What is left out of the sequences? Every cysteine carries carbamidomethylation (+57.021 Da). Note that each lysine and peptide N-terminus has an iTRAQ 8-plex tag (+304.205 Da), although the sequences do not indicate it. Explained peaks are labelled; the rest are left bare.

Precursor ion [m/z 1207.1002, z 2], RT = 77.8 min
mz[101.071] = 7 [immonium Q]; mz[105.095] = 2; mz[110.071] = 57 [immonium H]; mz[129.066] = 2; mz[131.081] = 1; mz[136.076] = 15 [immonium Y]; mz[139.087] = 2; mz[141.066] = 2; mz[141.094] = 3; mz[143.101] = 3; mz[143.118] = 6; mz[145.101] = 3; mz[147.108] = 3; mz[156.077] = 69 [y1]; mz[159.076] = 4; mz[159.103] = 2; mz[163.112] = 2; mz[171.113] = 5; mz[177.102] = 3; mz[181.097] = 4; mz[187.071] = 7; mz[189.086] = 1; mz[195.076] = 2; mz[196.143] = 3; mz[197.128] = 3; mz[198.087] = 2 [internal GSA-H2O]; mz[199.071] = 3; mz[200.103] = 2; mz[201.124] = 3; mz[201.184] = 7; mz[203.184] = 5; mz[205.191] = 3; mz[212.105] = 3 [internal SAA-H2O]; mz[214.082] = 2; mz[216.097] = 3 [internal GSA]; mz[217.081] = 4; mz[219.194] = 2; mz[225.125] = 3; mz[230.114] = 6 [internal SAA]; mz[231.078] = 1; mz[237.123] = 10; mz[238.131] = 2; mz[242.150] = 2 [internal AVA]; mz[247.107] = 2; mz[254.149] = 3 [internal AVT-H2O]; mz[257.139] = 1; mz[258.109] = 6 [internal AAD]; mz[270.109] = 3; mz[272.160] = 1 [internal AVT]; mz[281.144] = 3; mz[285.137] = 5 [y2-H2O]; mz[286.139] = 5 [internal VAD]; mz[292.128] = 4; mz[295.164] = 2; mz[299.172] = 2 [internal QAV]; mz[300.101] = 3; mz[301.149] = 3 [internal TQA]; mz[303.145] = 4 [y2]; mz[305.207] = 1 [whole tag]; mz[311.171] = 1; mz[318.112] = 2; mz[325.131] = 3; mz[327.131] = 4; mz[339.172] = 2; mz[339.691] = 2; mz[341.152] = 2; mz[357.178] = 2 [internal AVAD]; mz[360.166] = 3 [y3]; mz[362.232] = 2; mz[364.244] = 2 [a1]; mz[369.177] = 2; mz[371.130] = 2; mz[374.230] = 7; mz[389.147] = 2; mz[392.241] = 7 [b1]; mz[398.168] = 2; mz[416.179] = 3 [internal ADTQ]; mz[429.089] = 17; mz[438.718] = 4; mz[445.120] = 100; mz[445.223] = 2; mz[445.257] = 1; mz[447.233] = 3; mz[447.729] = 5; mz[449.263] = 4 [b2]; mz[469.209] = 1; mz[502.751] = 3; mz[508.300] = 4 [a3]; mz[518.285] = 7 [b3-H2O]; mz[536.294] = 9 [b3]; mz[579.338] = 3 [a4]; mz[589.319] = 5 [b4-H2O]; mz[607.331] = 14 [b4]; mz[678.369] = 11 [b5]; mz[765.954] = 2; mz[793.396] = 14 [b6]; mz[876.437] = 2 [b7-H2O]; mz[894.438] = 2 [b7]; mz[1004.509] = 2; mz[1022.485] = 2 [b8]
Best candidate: SGSAADTQAVADAVTYQLGFH, 99%
PTMs: only the fixed ones
Chemical formula: C98[13C]7H161N28[15N]O36
Calculated monoisotopic mass: 2412.1864 Da
Mass error: -0.2 ppm
Peptide ends: one end was not made by the enzyme
Residues the ladder does not order: A9-L18

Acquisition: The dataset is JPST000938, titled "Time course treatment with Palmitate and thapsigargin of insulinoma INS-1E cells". The sample was prepared from Rattus rattus. Sample conditions: material: INS-1E insulinoma cells; strain: INS-1E. Protease used: trypsin. Setup: LTQ Orbitrap Velos, HCD.